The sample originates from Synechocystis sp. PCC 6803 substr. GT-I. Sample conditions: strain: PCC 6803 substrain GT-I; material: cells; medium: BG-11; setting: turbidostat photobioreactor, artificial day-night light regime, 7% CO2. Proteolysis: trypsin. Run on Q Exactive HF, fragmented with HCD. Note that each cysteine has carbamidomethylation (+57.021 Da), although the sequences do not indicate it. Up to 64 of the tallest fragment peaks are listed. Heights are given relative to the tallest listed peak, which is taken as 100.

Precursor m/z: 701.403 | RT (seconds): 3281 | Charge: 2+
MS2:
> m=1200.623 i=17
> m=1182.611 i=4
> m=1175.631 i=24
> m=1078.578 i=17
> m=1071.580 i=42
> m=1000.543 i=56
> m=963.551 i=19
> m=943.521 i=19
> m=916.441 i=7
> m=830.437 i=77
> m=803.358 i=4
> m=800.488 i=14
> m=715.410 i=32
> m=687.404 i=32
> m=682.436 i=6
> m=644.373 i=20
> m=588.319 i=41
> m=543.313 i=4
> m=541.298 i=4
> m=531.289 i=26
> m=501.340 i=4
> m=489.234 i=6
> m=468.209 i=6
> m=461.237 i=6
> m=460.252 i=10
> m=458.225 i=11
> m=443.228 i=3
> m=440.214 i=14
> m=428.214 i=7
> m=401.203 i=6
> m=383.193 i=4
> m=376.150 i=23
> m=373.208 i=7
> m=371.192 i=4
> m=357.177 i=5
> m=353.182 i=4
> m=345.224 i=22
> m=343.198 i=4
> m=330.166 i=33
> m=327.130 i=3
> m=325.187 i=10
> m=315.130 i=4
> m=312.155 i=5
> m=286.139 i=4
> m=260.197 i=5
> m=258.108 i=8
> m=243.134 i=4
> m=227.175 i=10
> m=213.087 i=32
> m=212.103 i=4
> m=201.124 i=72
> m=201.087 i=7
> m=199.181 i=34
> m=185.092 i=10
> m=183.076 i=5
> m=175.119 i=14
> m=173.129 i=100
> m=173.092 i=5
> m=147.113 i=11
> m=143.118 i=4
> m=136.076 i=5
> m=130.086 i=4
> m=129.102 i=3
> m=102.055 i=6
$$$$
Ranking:
- LLPDYLGEQLIK (very high, 99%)
Theoretical neutral mass: 1400.7915 Da
Bond coverage: 8 of 11
Protein match: Arginine--tRNA ligase (argS, Q55486)
Organism: Synechocystis sp.
Precursor neutral mass: 1400.791 Da
Order not fixed by the main ion series: G7-E8, Q9-L10
Matched peaks:
y1 147.113
y2 260.197
y4 501.340
y6 687.404
y7 800.488
y8 963.551
y9 1078.578
y10 1175.631
y10^2 588.319
b2 227.175
b6 715.410
y1-H2O 129.102
y1-NH3 130.086
a2 199.181
int. GEQ 315.130
int. EQL-H2O 353.182
int. EQL 371.192
int. PDY 376.150
int. LGEQ 428.214
int. LPDY 489.234
immonium E 102.055
immonium Y 136.076